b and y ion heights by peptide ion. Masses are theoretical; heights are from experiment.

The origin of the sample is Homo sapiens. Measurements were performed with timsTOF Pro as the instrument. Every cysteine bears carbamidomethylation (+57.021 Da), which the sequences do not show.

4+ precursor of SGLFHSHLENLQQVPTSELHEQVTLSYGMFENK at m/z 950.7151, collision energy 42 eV
<pre>
537.267;26 = y4+
542.272;52 = b5+
561.770;75 = b10++
618.312;53 = b11++
629.304;61 = b6+
644.816;86 = y11++
668.307;66 = y5+
682.341;61 = b12++
725.329;24 = y6+
746.371;72 = b13++
766.363;52 = b7+
879.447;71 = b8+
888.392;45 = y7+
975.424;26 = y8+
1008.490;34 = b9+
1088.508;68 = y9+
1105.525;100 = y19++
1189.556;35 = y10+
1219.089;58 = y21++
1235.617;48 = b11+
1288.624;42 = y11+
1590.802;39 = b14+
</pre>

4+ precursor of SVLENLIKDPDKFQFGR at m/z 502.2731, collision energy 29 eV
<pre>
379.209;100 = y3+
497.759;88 = y8++
507.267;21 = y4+
654.336;75 = y5+
675.862;60 = y11++
676.875;79 = b12++
732.404;58 = y12++
782.431;50 = y6+
853.947;60 = y14++
994.510;28 = y8+
1109.537;24 = y9+
1237.632;40 = y10+
</pre>

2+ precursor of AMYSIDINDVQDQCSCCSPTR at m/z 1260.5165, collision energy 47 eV
<pre>
373.219;73 = y3+
460.251;86 = y4+
620.282;75 = y5+
681.291;61 = b6+
780.313;52 = y6+
794.375;72 = b7+
908.418;51 = b8+
1023.445;36 = b9+
1027.375;61 = y8+
1122.514;69 = b10+
1155.434;100 = y9+
1270.461;52 = y10+
1398.520;70 = y11+
1493.658;62 = b13+
</pre>

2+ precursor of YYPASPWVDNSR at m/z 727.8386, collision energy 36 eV
<pre>
590.289;22 = y5+
776.369;46 = y6+
873.421;100 = y7+
960.453;78 = y8+
1031.490;56 = y9+
1128.543;37 = y10+
1280.558;40 = b11+
</pre>

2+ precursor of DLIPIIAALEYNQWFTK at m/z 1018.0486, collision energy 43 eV
<pre>
552.339;100 = b5+
709.367;46 = y5+
807.497;59 = b8+
920.582;50 = b9+
986.473;37 = y7+
1049.624;54 = b10+
1115.516;67 = y8+
1228.600;30 = y9+
1299.637;48 = y10+
1370.674;32 = y11+
1483.758;46 = y12+
1693.895;51 = y14+
</pre>

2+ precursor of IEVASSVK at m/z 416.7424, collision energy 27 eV
<pre>
420.245;63 = y4+
491.282;67 = y5+
587.304;89 = b6+
590.351;100 = y6+
719.393;64 = y7+
</pre>

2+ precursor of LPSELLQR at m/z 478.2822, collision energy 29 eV
<pre>
298.176;15 = b3+
303.178;14 = y2+
416.262;21 = y3+
427.219;15 = b4+
529.346;16 = y4+
540.303;18 = b5+
658.388;15 = y5+
745.420;100 = y6+
842.473;21 = y7+
</pre>

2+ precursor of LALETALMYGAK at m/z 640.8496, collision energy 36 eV
<pre>
185.128;11 = b2+
275.171;11 = y3+
298.213;14 = b3+
427.255;18 = b4+
438.235;100 = y4+
528.303;14 = b5+
569.275;61 = y5+
599.340;14 = b6+
682.359;56 = y6+
712.424;6 = b7+
753.396;41 = y7+
843.464;9 = b8+
854.444;80 = y8+
983.487;66 = y9+
1096.571;29 = y10+
1167.608;27 = y11+
</pre>

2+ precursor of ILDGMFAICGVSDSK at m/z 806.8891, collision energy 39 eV
<pre>
342.202;27 = b3+
349.172;3 = y3+
399.224;28 = b4+
436.204;28 = y4+
530.264;25 = b5+
535.272;35 = y5+
592.294;77 = y6+
677.333;19 = b6+
748.370;10 = b7+
752.324;100 = y7+
861.454;15 = b8+
865.408;72 = y8+
936.445;85 = y9+
1021.485;11 = b9+
1083.514;29 = y10+
1177.574;36 = b11+
1214.554;21 = y11+
1271.576;21 = y12+
1386.603;26 = y13+
1499.687;26 = y14+
</pre>

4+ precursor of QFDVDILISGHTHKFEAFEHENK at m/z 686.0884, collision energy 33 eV
<pre>
390.198;54 = y3+
402.188;100 = y6++
527.257;45 = y4+
605.257;66 = b5+
656.300;26 = y5+
718.341;47 = b6+
796.415;53 = b14++
803.368;35 = y6+
874.405;48 = y7+
899.419;60 = y15++
955.961;97 = y16++
1003.448;33 = y8+
1012.503;80 = y17++
1031.541;41 = b9+
1126.558;79 = y19++
1150.516;60 = y9+
</pre>

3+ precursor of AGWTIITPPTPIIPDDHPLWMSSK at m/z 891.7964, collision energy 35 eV
<pre>
416.193;60 = b4+
529.277;71 = b5+
642.361;20 = b6+
656.803;100 = y11++
743.409;72 = b7+
965.990;77 = y17++
1016.514;62 = y18++
1073.056;84 = y19++
1129.598;81 = y20++
1180.122;44 = y21++
</pre>

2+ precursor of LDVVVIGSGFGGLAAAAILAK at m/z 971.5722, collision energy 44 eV
<pre>
328.187;98 = b3+
427.255;92 = b4+
526.324;77 = b5+
586.392;61 = y6+
639.408;85 = b6+
728.466;100 = y8+
898.572;94 = y10+
1102.662;39 = y12+
1246.715;49 = y14+
1303.737;47 = y15+
1416.821;10 = y16+
</pre>

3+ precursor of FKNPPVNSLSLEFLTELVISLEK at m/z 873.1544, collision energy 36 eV
<pre>
276.171;59 = b2+
390.214;58 = b3+
476.271;100 = y4+
487.266;33 = b4+
542.793;78 = b10++
572.845;60 = y10++
584.319;49 = b5+
589.356;98 = y5+
646.379;27 = y11++
688.424;74 = y6+
737.390;54 = b13++
793.932;96 = b14++
797.430;42 = b7+
801.508;66 = y7+
930.551;46 = y8+
965.520;40 = b17++
997.547;6 = b9+
1031.598;25 = y9+
1084.579;42 = b10+
1115.112;27 = b20++
1144.682;45 = y10+
1291.751;63 = y11+
1420.793;46 = y12+
</pre>

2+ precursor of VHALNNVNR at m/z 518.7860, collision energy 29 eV
<pre>
237.135;28 = b2+
308.172;35 = b3+
421.256;21 = b4+
502.273;18 = y4+
616.316;30 = y5+
649.342;10 = b6+
729.400;25 = y6+
748.410;18 = b7+
800.437;100 = y7+
937.496;14 = y8+
</pre>